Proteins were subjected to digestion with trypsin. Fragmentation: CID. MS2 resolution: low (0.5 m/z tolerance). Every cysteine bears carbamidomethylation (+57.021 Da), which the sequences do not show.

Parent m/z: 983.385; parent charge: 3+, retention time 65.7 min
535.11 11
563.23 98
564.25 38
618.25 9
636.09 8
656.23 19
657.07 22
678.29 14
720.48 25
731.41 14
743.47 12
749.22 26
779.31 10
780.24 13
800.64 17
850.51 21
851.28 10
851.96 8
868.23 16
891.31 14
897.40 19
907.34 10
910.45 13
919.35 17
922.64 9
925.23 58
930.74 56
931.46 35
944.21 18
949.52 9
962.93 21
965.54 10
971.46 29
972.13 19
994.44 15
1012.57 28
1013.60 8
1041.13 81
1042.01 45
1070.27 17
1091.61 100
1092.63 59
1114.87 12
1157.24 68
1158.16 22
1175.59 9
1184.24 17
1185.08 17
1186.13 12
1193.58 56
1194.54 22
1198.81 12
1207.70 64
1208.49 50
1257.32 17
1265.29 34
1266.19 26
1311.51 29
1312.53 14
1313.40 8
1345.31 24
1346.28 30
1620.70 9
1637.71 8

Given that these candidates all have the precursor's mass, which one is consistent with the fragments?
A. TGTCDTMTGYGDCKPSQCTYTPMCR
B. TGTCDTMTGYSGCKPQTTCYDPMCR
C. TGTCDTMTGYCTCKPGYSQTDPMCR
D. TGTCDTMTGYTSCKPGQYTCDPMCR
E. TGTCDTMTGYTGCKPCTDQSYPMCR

TGTCDTMTGYCTCKPGYSQTDPMCR, labeled C.

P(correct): 99%
Peak assignments:
mz,ion
563.23,y4
678.29,y5
779.31,y6
907.34,y7
994.44,y8
1311.51,y11
656.23,y11^2
720.48,y12^2
800.64,y13^2
1041.13,y17^2
1091.61,y18^2
1207.70,y20^2
1265.29,y21^2
1345.31,y22^2
535.11,b5
636.09,b6
868.23,b8
925.23,b9
1637.71,b14
1193.58,b21^2
618.25,b6-H2O
749.22,b7-H2O
1070.27,b10-H2O
930.74,y15^2 or y23^3
1012.57,y16^2 or b18-H2O^2
1157.24,y9 or y19^2
564.25,y4 isotope
1312.53,y11 isotope